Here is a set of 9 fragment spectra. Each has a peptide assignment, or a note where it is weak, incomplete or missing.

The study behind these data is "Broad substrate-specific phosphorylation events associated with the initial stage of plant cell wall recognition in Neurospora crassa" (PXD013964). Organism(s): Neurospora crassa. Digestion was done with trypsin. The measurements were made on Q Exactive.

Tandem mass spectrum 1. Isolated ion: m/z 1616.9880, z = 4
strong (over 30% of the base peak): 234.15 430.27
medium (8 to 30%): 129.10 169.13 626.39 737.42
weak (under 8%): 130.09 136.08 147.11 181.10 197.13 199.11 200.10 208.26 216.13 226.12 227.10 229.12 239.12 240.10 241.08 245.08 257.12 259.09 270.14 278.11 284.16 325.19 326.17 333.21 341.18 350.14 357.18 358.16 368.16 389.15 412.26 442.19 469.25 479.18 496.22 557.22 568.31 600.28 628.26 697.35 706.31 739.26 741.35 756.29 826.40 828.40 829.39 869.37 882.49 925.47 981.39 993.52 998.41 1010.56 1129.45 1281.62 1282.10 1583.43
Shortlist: none found

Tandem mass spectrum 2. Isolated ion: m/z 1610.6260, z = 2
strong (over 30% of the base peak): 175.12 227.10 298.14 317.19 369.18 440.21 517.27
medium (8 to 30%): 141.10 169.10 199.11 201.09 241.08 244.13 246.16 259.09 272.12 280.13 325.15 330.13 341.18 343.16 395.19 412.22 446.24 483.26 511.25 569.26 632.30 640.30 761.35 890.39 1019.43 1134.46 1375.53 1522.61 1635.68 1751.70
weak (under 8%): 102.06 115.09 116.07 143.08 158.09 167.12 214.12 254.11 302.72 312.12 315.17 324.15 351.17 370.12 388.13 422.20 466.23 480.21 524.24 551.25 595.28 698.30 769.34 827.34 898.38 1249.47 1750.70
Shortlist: no peptide assigned

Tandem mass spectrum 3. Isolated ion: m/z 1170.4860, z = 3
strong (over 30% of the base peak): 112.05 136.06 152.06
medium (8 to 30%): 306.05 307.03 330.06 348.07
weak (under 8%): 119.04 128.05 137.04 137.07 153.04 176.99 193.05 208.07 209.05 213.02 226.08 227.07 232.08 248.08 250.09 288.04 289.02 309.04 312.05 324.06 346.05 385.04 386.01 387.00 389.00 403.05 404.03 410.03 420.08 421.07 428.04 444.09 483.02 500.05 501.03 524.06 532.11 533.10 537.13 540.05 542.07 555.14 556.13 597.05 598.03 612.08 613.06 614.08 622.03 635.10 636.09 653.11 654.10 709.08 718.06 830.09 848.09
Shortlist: no confident match

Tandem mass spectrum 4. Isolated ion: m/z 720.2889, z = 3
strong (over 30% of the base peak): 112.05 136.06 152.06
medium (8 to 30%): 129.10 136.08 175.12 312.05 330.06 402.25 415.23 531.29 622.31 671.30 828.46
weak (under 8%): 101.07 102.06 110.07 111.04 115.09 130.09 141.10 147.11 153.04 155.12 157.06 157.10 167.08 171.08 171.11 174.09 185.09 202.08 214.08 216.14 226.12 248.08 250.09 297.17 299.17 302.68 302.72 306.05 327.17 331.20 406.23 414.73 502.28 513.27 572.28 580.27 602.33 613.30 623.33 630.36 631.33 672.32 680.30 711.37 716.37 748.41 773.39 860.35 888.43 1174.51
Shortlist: unknown

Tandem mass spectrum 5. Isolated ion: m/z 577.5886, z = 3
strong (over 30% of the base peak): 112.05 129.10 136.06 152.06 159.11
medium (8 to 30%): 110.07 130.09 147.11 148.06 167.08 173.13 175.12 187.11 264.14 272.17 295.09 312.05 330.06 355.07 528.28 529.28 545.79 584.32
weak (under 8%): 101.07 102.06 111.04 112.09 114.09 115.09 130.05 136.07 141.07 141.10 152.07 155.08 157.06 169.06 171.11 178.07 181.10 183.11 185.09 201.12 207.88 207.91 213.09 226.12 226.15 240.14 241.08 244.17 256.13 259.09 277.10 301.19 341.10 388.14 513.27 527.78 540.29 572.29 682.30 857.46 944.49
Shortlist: none found

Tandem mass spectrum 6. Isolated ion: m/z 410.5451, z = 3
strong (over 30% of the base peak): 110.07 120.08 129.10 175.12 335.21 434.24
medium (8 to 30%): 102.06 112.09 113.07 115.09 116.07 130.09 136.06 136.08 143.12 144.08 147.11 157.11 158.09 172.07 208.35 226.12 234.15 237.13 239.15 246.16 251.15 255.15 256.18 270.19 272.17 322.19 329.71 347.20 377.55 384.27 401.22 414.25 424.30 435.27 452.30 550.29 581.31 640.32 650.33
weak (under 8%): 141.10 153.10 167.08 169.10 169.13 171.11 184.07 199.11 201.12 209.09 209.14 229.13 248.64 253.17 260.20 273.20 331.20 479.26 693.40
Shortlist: no reliable match

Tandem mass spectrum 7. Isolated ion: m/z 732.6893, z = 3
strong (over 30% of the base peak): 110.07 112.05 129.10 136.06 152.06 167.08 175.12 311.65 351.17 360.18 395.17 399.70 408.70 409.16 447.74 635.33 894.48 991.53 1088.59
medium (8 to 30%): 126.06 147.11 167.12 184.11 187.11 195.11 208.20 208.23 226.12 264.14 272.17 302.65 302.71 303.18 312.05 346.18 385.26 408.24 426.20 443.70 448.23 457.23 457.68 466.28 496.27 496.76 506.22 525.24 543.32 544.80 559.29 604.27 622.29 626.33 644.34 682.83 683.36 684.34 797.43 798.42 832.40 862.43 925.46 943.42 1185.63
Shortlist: no confident match

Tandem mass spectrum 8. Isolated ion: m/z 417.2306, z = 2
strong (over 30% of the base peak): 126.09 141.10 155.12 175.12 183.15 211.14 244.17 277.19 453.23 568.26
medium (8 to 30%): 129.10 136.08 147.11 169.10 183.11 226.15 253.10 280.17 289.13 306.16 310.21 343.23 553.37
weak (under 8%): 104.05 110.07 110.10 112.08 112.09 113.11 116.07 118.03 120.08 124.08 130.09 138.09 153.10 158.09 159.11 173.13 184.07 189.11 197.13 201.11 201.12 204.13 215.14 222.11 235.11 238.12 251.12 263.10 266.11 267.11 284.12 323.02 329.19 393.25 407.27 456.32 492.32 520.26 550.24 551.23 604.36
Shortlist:
1) S(+79.97)LPIVPK	0.95
Peak annotations: {"147.11": "y1 +K", "244.17": "y2 +P", "343.23": "y3 +V", "456.32": "y4 +I", "553.37": "y5 +P", "277.19": "y5++", "129.10": "y1-H2O", "130.09": "y1-NH3", "226.15": "y2-H2O", "183.11": "b2-H3PO4", "280.17": "b3-H3PO4", "393.25": "b4-H3PO4", "492.32": "b5-H3PO4", "253.10": "a2", "310.21": "int(PIV)", "407.27": "int(PIVP)"}

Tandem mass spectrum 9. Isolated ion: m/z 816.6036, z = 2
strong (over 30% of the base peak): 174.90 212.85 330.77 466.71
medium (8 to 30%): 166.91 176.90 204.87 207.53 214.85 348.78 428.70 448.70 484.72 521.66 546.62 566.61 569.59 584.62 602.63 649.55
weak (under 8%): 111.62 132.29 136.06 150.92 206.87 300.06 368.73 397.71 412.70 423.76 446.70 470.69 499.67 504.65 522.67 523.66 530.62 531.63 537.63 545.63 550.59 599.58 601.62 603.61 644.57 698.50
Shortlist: unidentified